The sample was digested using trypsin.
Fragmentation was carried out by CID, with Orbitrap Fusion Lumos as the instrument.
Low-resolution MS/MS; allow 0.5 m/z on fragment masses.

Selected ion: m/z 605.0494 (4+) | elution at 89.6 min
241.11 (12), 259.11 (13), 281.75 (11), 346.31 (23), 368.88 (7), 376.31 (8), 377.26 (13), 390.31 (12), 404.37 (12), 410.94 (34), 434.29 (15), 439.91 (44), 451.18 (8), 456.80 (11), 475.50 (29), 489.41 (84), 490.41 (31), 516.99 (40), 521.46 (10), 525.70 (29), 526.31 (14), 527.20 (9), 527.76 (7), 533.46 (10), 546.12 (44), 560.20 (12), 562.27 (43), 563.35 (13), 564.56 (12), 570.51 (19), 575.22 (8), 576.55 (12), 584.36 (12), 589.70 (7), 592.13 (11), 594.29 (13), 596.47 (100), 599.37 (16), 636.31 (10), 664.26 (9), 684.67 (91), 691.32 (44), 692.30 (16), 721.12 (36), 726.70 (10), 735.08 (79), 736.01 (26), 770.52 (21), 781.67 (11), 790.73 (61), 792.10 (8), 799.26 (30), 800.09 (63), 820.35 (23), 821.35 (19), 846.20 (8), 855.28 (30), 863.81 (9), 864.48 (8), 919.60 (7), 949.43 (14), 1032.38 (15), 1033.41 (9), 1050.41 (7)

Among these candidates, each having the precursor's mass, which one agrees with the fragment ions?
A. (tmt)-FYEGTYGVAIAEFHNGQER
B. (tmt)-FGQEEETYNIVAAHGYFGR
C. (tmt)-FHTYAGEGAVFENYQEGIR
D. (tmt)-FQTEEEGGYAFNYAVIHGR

It's B: (tmt)-FGQEEETYNIVAAHGYFGR.

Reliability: 0.99
Peak labels: y(6)^2 368.88; b(1) 377.26; y(7)^2 404.37; b(2) 434.29; y(8)^2 439.91; y(12)^3 456.80; y(9)^2 489.41; y(10)^2 546.12; b(3) 562.27; b(3) M+1 563.35; y(15)^3 576.55; y(5) 599.37; b(9)^2 664.26; y(12)^2 684.67; b(4) 691.32; b(4) M+1 692.30; b(10)^2 721.12; y(13)^2 735.08; b(11)^2 770.52; y(14)^2 799.26; b(5) 820.35; y(15)^2 863.81; y(16)-H2O^2 919.60; b(6) 949.43; b(7) 1050.41